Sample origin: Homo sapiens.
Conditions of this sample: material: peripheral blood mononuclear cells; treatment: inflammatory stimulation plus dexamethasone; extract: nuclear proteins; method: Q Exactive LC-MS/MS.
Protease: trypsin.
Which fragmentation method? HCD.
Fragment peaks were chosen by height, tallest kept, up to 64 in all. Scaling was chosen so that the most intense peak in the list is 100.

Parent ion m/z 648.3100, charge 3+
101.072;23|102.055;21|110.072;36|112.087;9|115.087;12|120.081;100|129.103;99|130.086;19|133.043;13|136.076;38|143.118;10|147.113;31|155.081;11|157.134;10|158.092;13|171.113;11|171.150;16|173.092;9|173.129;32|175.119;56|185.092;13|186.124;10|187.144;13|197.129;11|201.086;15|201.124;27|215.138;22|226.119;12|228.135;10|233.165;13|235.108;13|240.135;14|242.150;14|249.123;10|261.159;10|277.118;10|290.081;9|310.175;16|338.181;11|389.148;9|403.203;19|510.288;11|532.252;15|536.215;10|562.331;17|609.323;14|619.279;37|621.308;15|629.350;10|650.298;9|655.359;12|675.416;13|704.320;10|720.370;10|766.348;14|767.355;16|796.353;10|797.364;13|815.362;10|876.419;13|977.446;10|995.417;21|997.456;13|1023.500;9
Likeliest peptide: VVKDFMVQGGDFSEGNGR selected as M+1, probability 90%
PTMs: none; Calculated mass: 1940.9051 Da; Bonds covered: 7 of 17; Organism: Homo sapiens; Observed mass: 1941.908 Da (M+1 peak); Residues whose order the peaks leave open: V1-M6, V7-Q8, G9-D11, G15-G17
Identified fragments: 101.072 = immonium Q, 102.055 = immonium E, 112.087 = immonium R-NH3, 120.081 = immonium F, 158.092 = y1-NH3, 171.150 = a2, 175.119 = y1, 403.203 = y4, 532.252 = y5, 619.279 = y6, 720.370 = b6, 766.348 = y7, 767.355 = y7 iso1, 995.417 = y10